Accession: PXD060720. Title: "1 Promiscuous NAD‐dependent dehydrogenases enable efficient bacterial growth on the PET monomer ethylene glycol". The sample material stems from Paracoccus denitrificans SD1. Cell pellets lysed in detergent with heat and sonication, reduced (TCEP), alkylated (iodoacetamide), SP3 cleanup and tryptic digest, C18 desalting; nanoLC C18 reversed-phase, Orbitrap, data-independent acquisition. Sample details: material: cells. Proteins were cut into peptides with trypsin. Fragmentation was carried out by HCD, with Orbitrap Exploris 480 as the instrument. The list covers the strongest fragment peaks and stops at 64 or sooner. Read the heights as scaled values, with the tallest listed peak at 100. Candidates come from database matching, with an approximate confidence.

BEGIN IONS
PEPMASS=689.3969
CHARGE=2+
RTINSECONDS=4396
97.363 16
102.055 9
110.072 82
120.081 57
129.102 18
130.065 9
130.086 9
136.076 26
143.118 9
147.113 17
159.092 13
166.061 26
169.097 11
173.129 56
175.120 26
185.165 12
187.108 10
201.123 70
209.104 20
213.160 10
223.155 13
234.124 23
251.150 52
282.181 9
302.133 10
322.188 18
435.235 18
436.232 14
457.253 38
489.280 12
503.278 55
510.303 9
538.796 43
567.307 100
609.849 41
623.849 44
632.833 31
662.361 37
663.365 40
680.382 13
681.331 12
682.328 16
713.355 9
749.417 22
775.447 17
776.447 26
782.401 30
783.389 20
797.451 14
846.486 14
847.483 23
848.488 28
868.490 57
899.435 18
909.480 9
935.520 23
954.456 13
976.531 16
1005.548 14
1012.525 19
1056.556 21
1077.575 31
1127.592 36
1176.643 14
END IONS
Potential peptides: {"VRIDEALAHAGLI": "confident, 98%"}
Mods: none
Molecular formula: C61H104N18O18
Calculated monoisotopic mass: 1376.7776 Da
Cleavages seen: 6 of 12
Source protein: 4-hydroxy-tetrahydrodipicolinate synthase (dapA, A1AZX2)
Order not shown by the fragments: V1-L7
Peak assignments:
mz,ion
102.06,imm(E)
110.07,imm(H)
322.19,LAH internal
503.28,b9²⁺
510.30,y5
538.80,b10²⁺
567.31,b11²⁺
623.85,b12²⁺
797.45,b7
868.49,b8
1005.55,b9